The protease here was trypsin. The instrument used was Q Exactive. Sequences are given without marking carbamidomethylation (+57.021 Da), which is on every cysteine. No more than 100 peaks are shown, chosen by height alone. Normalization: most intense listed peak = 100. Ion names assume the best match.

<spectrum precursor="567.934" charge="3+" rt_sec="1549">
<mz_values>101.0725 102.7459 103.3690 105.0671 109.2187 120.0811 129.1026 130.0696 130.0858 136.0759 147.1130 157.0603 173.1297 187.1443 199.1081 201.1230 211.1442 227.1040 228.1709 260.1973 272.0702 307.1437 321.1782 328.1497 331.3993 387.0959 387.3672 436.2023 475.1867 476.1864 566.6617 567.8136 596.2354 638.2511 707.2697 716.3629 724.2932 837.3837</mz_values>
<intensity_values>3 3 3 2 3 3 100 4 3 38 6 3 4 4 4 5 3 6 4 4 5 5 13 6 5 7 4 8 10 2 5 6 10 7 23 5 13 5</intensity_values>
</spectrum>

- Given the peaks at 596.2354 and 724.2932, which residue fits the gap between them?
  Gap 128.0578: glutamine (Q), residue mass 128.0586.

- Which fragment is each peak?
  imm Q: 101.0725
y1-H2O: 129.1026
y1-NH3: 130.0858
imm Y: 136.0759
y1: 147.1130
b2-NH3: 211.1442
b2: 228.1709
y3: 321.1782
int. PET: 328.1497
y4: 436.2023
int. PETM[Oxidation]: 475.1867
int. PETM[Oxidation] isotope: 476.1864
y5: 596.2354
int. PETM[Oxidation]Y: 638.2511
y6-NH3: 707.2697
y6: 724.2932
y7: 837.3837

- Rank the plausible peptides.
  #1 VKPETM[Oxidation]YIQCDSSK - 99%

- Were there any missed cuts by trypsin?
  No missed cleavages.

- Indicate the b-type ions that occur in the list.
  b2.